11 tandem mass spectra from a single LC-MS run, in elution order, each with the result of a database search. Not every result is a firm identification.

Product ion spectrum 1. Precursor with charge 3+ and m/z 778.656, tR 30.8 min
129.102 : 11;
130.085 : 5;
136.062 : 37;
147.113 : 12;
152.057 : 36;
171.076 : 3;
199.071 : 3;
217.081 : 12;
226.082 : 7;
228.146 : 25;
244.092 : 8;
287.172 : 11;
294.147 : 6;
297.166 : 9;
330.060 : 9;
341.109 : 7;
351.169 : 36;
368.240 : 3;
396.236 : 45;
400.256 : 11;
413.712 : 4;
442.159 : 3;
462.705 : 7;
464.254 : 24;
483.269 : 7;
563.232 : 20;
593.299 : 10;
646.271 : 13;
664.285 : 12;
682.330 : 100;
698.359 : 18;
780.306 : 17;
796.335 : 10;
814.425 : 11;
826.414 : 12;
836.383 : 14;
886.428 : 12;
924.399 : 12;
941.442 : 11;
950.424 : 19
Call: RAS(ph)VSTNQDTDENDQELGM(ox)K
P(correct): 0.98
Runners-up: n/a
Theoretical neutral mass: 2332.9479 Da; Intensity explained: 61%; Backbone bonds with an ion: 10 of 19; Taxon: Mus musculus; Measured neutral mass: 2332.946 Da
Ions assigned:
- y1-H2O, 129.102
- y1-NH3, 130.085
- y1, 147.113
- DT-H2O internal, 199.071
- DT internal, 217.081
- b2, 228.146
- QD internal, 244.092
- y3-CH4SO, 287.172
- y2, 294.147
- b3-H3PO4, 297.166
- y3, 351.169
- b4-H3PO4, 396.236
- y4-CH4SO, 400.256
- b8-H3PO4^2+, 413.712
- b8^2+, 462.705
- y4, 464.254
- b5-H3PO4, 483.269
- b5-H2O, 563.232
- y5, 593.299
- b6-H2O, 664.285
- b7-H3PO4, 698.359
- b7, 796.335
- b8-H3PO4, 826.414
- y7, 836.383
- y8-CH4SO, 886.428
- b8, 924.399
- b9-H3PO4, 941.442
- y8, 950.424

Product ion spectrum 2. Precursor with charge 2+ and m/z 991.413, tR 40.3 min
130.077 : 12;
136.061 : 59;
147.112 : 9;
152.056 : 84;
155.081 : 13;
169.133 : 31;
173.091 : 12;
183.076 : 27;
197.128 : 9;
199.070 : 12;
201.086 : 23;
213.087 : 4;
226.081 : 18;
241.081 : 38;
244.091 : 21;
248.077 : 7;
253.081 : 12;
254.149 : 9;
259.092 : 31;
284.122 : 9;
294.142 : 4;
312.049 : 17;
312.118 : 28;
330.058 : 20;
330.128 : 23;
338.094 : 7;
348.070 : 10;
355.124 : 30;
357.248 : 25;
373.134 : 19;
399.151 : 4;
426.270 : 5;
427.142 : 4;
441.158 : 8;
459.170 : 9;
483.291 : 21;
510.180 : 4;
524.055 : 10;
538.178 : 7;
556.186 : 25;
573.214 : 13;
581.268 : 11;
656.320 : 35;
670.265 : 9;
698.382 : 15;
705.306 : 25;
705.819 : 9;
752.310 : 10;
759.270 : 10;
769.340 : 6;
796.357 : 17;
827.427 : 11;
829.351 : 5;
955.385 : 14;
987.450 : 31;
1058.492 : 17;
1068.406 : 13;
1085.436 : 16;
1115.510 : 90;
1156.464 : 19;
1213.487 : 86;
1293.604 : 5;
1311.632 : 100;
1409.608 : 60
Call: EAEENPVGAC(cam)ESQGS(ph)PLK
P(correct): 0.99
Runners-up: n/a
Theoretical neutral mass: 1980.8136 Da; Intensity explained: 75%; Backbone bonds with an ion: 12 of 17; Taxon: Mus musculus; Measured neutral mass: 1980.811 Da
Ions assigned:
- y1, 147.112
- PV-CO internal, 169.133
- a2, 173.091
- b2-H2O, 183.076
- PV internal, 197.128
- b2, 201.086
- EN-H2O internal, 226.081
- EE-H2O internal, 241.081
- EN internal, 244.091
- PVG internal, 254.149
- EE internal, 259.092
- b3-H2O, 312.118
- b3, 330.128
- EEN-H2O internal, 355.124
- y3, 357.248
- EEN internal, 373.134
- y4-H3PO4, 426.270
- b4-H2O, 441.158
- b4, 459.170
- y5-H3PO4, 483.291
- b5-NH3, 556.186
- b5, 573.214
- y5, 581.268
- y13-H3PO4^2+, 656.320
- b6, 670.265
- y7-H3PO4, 698.382
- y13^2+, 705.306
- b7-NH3, 752.310
- b7, 769.340
- y7, 796.357
- y8-H3PO4, 827.427
- y9-H3PO4, 987.450
- y10-H3PO4, 1058.492
- y9-NH3, 1068.406
- y9, 1085.436
- y11-H3PO4, 1115.510
- y10, 1156.464
- y11, 1213.487
- y13-H3PO4, 1311.632
- y13, 1409.608

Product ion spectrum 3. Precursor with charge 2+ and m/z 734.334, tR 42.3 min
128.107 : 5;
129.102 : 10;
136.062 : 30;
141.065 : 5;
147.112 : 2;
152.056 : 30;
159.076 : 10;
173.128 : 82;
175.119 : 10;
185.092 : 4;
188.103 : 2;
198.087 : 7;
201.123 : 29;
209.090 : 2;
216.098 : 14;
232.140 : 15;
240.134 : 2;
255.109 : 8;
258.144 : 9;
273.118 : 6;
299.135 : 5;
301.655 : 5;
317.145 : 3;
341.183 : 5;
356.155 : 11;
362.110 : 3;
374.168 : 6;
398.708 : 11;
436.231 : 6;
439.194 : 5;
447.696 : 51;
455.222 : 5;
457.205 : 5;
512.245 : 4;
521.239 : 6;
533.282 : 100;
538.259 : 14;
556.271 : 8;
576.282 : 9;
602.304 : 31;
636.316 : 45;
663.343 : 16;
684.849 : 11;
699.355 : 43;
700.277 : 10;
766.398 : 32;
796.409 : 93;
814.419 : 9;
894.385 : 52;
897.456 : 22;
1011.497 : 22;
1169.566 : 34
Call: TVGTNTPPS(ph)PGFGR
P(correct): 0.99
Runners-up: n/a
Theoretical neutral mass: 1466.6555 Da; Intensity explained: 73%; Backbone bonds with an ion: 8 of 13; Taxon: Mus musculus; Measured neutral mass: 1466.653 Da
Ions assigned:
- GT-H2O internal, 141.065
- GT internal, 159.076
- a2, 173.128
- y1, 175.119
- TN-CO internal, 188.103
- TN-H2O internal, 198.087
- b2, 201.123
- TN internal, 216.098
- y2, 232.140
- b3-H2O, 240.134
- GTN-H2O internal, 255.109
- b3, 258.144
- GTN internal, 273.118
- TNT-H2O internal, 299.135
- TNT internal, 317.145
- b4-H2O, 341.183
- PPS(ph) internal, 362.110
- GTNT internal, 374.168
- y8-H3PO4^2+, 398.708
- y4, 436.231
- y8^2+, 447.696
- b5-H2O, 455.222
- y5, 533.282
- b6-H2O, 556.271
- y6-H3PO4, 602.304
- y7-H3PO4, 699.355
- y6, 700.277
- y8-H3PO4, 796.409
- y8, 894.385
- y9-H3PO4, 897.456
- y10-H3PO4, 1011.497
- y12-H3PO4, 1169.566

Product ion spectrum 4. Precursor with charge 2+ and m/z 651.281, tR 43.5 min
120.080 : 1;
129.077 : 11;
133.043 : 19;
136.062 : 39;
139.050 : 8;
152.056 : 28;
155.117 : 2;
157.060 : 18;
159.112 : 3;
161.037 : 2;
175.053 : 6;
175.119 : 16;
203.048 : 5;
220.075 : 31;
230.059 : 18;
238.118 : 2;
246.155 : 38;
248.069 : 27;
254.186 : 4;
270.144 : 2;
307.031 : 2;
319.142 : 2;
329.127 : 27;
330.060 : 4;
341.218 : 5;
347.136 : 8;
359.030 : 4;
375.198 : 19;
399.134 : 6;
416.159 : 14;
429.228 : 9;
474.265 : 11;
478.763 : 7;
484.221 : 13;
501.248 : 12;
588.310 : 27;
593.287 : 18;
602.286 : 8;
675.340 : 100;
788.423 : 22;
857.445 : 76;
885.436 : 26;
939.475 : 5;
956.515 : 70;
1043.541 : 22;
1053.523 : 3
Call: C(cam)SVS(ph)LSNVEAR
P(correct): 0.99
Runners-up: n/a
Theoretical neutral mass: 1300.5483 Da; Intensity explained: 72%; Backbone bonds with an ion: 9 of 10; Taxon: Mus musculus; Measured neutral mass: 1300.547 Da
Ions assigned:
- a1, 133.043
- y1, 175.119
- a2, 220.075
- b2-H2O, 230.059
- y2, 246.155
- b2, 248.069
- a3, 319.142
- b3-H2O, 329.127
- b3, 347.136
- y3, 375.198
- b4-H3PO4, 416.159
- y8-H3PO4^2+, 429.228
- y4, 474.265
- y9-H3PO4^2+, 478.763
- y5, 588.310
- prec-H3PO4^2+, 602.286
- y6, 675.340
- y7, 788.423
- y8-H3PO4, 857.445
- y9-H3PO4, 956.515
- y10-H3PO4, 1043.541

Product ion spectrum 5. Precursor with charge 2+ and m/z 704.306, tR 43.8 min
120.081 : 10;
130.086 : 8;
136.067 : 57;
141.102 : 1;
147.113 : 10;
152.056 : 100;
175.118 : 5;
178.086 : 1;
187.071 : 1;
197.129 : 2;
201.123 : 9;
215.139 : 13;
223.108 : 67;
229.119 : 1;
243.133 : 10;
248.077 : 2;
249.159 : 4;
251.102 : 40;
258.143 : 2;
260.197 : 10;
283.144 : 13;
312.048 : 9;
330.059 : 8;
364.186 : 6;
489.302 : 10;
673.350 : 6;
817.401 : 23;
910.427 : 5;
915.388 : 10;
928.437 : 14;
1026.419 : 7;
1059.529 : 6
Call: SYLEGSS(ph)DTQLK
P(correct): 0.80
Runners-up: SYLEGS(ph)SDTQLK (0.15)
The doubt is over which residue is modified.
Taxon: Mus musculus; Measured neutral mass: 1406.597 Da
Ions assigned (top candidate):
- y1-NH3, 130.086
- y1, 147.113
- EG internal, 187.071
- LE-CO internal, 215.139
- a2, 223.108
- LE internal, 243.133
- b2, 251.102
- y2, 260.197
- b3, 364.186
- y4, 489.302
- y6-H3PO4, 673.350
- y8-H3PO4, 817.401
- y8, 915.388
- y9-H2O, 1026.419
- y10-H3PO4, 1059.529

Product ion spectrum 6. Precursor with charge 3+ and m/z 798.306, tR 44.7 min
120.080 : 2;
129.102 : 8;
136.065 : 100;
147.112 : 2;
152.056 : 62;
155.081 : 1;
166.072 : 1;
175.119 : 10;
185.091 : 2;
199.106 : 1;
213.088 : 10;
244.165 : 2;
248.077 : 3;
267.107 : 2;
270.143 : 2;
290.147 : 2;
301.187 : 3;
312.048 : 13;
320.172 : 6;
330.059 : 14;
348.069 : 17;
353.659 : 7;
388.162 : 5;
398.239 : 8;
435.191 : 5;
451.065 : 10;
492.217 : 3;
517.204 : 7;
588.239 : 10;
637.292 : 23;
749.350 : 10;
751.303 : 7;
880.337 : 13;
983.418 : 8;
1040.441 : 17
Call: SYHEAYEPDYGGGYS(ph)PSYDR
P(correct): 0.99
Runners-up: n/a
Theoretical neutral mass: 2391.8958 Da; Intensity explained: 28%; Backbone bonds with an ion: 8 of 19; Taxon: Mus musculus; Measured neutral mass: 2391.896 Da
Ions assigned:
- y1, 175.119
- y2, 290.147
- y6-H3PO4^2+, 353.659
- b3, 388.162
- y9-H3PO4^2+, 492.217
- b4, 517.204
- b5, 588.239
- y5, 637.292
- b6, 751.303
- b7, 880.337
- y9-H3PO4, 983.418
- y10-H3PO4, 1040.441

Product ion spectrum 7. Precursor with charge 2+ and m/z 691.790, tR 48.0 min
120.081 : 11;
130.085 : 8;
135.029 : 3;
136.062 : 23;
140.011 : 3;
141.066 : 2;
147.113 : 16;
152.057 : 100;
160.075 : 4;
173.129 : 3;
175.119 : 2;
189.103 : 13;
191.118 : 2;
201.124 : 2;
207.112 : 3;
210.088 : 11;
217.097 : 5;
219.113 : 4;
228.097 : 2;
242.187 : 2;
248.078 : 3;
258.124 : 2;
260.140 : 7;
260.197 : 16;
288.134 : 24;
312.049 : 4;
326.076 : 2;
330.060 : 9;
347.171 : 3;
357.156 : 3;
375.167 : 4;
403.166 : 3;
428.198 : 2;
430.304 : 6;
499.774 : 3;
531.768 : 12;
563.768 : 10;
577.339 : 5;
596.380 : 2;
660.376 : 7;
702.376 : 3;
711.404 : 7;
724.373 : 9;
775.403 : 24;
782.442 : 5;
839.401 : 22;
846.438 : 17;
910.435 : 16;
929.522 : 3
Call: ASS(ph)FADM(ox)M(ox)GILK
P(correct): 0.70
Runners-up: AS(ph)SFADM(ox)M(ox)GILK (0.25)
The doubt is over which residue is modified.
Taxon: Mus musculus; Measured neutral mass: 1381.565 Da
Ions assigned (top candidate):
- Imm-F, 120.081
- y1-NH3, 130.085
- b2-H2O, 141.066
- y1, 147.113
- b3-H3PO4, 228.097
- y2-H2O, 242.187
- y2, 260.197
- b3, 326.076
- b4-H3PO4, 375.167
- y4, 430.304
- y10-H3PO4^2+, 563.768
- y5, 577.339
- y6-CH4SO, 660.376
- y6, 724.373
- y7-CH4SO, 775.403
- y7, 839.401
- y8-CH4SO, 846.438
- y8, 910.435

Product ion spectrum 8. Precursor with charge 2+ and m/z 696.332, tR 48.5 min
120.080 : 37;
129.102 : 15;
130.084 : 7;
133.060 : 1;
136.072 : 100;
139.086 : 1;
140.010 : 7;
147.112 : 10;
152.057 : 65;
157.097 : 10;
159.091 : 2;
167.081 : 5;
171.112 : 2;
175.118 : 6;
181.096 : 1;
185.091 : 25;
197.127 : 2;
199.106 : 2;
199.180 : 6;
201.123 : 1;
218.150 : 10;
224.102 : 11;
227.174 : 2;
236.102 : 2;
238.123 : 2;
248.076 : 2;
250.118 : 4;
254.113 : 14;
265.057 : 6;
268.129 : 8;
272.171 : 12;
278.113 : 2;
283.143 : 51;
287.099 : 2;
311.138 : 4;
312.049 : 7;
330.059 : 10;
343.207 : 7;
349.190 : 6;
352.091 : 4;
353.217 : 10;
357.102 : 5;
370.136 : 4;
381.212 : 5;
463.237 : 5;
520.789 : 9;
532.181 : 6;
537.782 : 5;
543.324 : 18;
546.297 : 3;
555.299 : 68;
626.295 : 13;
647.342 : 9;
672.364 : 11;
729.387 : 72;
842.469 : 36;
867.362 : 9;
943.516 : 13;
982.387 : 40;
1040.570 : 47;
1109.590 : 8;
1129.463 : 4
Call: SPS(ph)PTLGESLAPR
P(correct): 0.95
Runners-up: n/a
Theoretical neutral mass: 1390.6494 Da; Intensity explained: 45%; Backbone bonds with an ion: 10 of 12; Taxon: Mus musculus; Measured neutral mass: 1390.649 Da
Ions assigned:
- a2, 157.097
- b2-H2O, 167.081
- LG internal, 171.112
- y1, 175.118
- PT-H2O internal, 181.096
- b2, 185.091
- PT internal, 199.106
- SL internal, 201.123
- b3-H3PO4, 254.113
- PS(ph) internal, 265.057
- y2, 272.171
- y3, 343.207
- b3, 352.091
- y10^2+, 520.789
- b5-H2O, 532.181
- y5, 543.324
- y11-H3PO4^2+, 555.299
- prec-H3PO4^2+, 647.342
- y6, 672.364
- y7, 729.387
- y8, 842.469
- y9, 943.516
- y10, 1040.570
- y11-H3PO4, 1109.590

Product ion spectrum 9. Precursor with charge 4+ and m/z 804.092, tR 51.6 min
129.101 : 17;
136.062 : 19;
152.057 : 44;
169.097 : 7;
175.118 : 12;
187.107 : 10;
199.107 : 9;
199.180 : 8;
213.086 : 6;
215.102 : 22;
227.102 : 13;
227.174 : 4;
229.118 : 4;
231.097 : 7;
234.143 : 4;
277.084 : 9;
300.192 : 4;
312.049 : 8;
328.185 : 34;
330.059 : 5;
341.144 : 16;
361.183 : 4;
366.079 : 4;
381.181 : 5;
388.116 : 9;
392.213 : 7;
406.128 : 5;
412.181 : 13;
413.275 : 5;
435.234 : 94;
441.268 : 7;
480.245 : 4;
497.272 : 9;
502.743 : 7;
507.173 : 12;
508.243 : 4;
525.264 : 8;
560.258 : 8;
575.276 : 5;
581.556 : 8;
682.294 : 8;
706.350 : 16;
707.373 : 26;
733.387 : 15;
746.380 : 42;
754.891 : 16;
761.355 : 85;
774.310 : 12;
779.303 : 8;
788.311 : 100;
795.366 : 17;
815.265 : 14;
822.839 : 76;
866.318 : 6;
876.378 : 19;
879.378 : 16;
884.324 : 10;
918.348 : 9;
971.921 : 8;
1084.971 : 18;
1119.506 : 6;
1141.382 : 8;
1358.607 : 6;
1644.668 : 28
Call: VDIITEEM(ox)PENALPS(ph)DEDDKDPNDPYR
P(correct): 0.99
Runners-up: n/a
Theoretical neutral mass: 3212.3381 Da; Intensity explained: 59%; Backbone bonds with an ion: 13 of 26; Taxon: Mus musculus; Measured neutral mass: 3212.339 Da
Ions assigned:
- y1, 175.118
- a2, 187.107
- PE-CO internal, 199.107
- II-CO internal, 199.180
- DP internal, 213.086
- b2, 215.102
- PE internal, 227.102
- II internal, 227.174
- DI internal, 229.118
- TE internal, 231.097
- EM(ox) internal, 277.084
- a3, 300.192
- b3, 328.185
- PEN internal, 341.144
- y6^2+, 381.181
- EEM(ox)-H2O internal, 388.116
- EEM(ox) internal, 406.128
- y10^3+, 412.181
- a4, 413.275
- y3, 435.234
- b4, 441.268
- y8^2+, 502.743
- TEEM(ox) internal, 507.173
- PENAL internal, 525.264
- y9^2+, 560.258
- y14^3+, 581.556
- y11^2+, 682.294
- y6, 761.355
- y13-H3PO4^2+, 774.310
- y14-H3PO4^2+, 822.839
- y7, 876.378
- y15-H3PO4^2+, 879.378
- y17-H3PO4^2+, 971.921
- y19-H3PO4^2+, 1084.971
- y9, 1119.506
- b12, 1358.607
- y14-H3PO4, 1644.668

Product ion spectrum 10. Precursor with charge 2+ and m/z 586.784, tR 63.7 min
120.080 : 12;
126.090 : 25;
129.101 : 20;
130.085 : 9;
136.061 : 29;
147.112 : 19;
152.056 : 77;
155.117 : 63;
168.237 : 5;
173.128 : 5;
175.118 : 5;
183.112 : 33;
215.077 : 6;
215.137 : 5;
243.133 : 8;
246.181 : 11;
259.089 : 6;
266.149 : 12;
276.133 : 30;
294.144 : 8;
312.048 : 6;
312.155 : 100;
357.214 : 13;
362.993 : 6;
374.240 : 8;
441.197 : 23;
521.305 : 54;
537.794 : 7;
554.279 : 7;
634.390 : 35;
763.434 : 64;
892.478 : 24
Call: S(ph)LEELFQVK
P(correct): 0.99
Runners-up: n/a
Theoretical neutral mass: 1171.5526 Da; Intensity explained: 66%; Backbone bonds with an ion: 7 of 8; Taxon: Mus musculus; Measured neutral mass: 1171.553 Da
Ions assigned:
- Imm-F, 120.080
- y1-H2O, 129.101
- y1-NH3, 130.085
- y1, 147.112
- b2-H3PO4, 183.112
- LE-CO internal, 215.137
- LE internal, 243.133
- y2, 246.181
- FQ internal, 276.133
- b3-H3PO4, 312.155
- y3-NH3, 357.214
- y3, 374.240
- b4-H3PO4, 441.197
- y4, 521.305
- prec-H3PO4^2+, 537.794
- b5-H3PO4, 554.279
- y5, 634.390
- y6, 763.434
- y7, 892.478

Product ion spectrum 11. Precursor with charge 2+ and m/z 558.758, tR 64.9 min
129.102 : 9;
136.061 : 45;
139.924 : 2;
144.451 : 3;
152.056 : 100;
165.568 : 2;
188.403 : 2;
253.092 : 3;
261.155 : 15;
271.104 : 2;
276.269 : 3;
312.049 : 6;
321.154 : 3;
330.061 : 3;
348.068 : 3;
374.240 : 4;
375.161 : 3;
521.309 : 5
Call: T(ph)QATNFINK
P(correct): 0.75
Runners-up: TQAT(ph)NFINK (0.10)
The doubt is over which residue is modified.
Taxon: Mus musculus; Measured neutral mass: 1115.501 Da
Ions assigned (top candidate):
- y1-H2O, 129.102
- y2, 261.155
- y3, 374.240
- y4, 521.309

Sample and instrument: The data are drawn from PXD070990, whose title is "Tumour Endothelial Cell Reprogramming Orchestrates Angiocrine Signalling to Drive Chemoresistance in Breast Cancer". The sample was prepared from Mus musculus. Experimental condition: strain: MMTV-PyMT tumour-derived cancer cells; material: cultured tumour epithelial cells; time: 2 days; extract: phosphopeptides (TiO2 enrichment). The peptides come from proteins digested with trypsin. The instrument used was Q Exactive.